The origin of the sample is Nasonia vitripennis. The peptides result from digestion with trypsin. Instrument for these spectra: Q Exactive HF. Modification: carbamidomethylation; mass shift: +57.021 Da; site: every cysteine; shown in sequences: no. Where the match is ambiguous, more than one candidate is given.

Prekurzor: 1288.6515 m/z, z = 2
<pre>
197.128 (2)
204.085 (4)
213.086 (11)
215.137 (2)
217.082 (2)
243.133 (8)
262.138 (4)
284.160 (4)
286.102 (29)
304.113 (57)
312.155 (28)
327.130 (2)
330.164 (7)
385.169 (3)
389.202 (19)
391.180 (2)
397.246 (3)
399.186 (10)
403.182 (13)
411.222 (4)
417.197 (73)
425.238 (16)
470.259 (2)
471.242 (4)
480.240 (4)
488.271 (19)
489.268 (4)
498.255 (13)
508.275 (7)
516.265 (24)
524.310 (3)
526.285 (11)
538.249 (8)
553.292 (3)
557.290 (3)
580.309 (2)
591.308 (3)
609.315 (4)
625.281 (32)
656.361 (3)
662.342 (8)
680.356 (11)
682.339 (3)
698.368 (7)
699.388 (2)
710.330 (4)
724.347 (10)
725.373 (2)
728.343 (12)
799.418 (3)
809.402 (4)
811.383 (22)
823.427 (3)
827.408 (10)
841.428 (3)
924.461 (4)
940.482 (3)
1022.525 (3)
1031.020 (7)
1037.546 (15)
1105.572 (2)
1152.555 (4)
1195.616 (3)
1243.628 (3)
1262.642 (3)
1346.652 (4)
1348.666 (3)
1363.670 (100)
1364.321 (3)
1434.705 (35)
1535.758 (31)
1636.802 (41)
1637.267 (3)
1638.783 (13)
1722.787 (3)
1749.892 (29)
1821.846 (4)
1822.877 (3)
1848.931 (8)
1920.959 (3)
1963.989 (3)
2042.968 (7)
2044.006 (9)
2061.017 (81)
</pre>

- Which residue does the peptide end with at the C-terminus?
  Lysine, symbol K.

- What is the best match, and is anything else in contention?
  SSEIVPDVLTTAPNDLLSVSFEDK
Reliability: near certain, 99%

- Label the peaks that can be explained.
  y12 = 1363.670 | y19 = 2061.017 | b4 = 417.197 | b3 = 304.113 | y15 = 1636.802 | y13 = 1434.705 | y5 = 625.281 | y14 = 1535.758 | y16 = 1749.892 | b3-H2O = 286.102 | int. VPD = 312.155 | b5 = 516.265 | y7 = 811.383 | a4 = 389.202 | a5 = 488.271 | int. IVPD = 425.238 | y9 = 1037.546 | b5-H2O = 498.255 | b7 = 728.343 | int. PDVLT = 526.285 | int. PD = 213.086 | b4-H2O = 399.186 | b8 = 827.408 | y6 = 724.347 | y19-NH3 = 2044.006 | y4 = 538.249 | int. EI = 243.133 | int. SEI = 330.164 | y19^2+ = 1031.020 | y2 = 262.138 | y8 = 924.461 | b8-H2O = 809.402 | b7-H2O = 710.330 | int. VPDV = 411.222 | y12-NH3 = 1346.652 | y18 = 1963.989 | b12-H2O = 1195.616 | a8 = 799.418 | int. PNDLL = 553.292 | y12^2+ = 682.339 | y3 = 391.180 | int. SE = 217.082 | int. VP = 197.128 | int. LT = 215.137 | int. PND = 327.130

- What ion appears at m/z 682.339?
  The annotation at m/z 682.339 is y12^2+, which stands for the last 12 residues (PNDLLSVSFEDK), charge 2+.